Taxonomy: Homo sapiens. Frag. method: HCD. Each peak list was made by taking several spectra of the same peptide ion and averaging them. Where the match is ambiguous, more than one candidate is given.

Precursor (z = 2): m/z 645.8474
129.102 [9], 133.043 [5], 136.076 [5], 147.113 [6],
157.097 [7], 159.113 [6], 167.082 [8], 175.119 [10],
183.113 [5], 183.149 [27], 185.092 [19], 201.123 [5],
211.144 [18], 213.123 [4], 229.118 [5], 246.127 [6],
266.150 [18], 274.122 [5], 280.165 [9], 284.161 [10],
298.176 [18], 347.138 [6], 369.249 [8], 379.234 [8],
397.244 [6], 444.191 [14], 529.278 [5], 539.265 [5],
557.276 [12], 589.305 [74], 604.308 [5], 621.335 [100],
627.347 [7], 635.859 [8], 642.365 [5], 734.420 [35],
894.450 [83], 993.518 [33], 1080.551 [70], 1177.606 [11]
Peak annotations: 175.119 y1; 621.335 y5; 734.420 y6; 894.450 y7; 993.518 y8; 1080.551 y9; 1177.606 y10; 589.305 y10++; 211.144 b2; 298.176 b3; 397.244 b4; 557.276 b5; 604.308 y5-NH3; 280.165 b3-H2O; 379.234 b4-H2O; 539.265 b5-H2O; 183.149 a2; 369.249 a4; 529.278 a5; 157.097 internal-PS-CO; 167.082 internal-PS-H2O; 185.092 internal-PS; 246.127 internal-C(cam)L-CO; 266.150 internal-PSV-H2O; 274.122 internal-C(cam)L; 284.161 internal-PSV; 347.138 internal-SVC(cam); 444.191 internal-PSVC(cam); 133.043 imm C(cam)
Best hit: LPSVC(cam)LPTTFR
Chance of being right: 99%
Bonds covered: 7 of 10 | Stretches of unproven order: P7-F10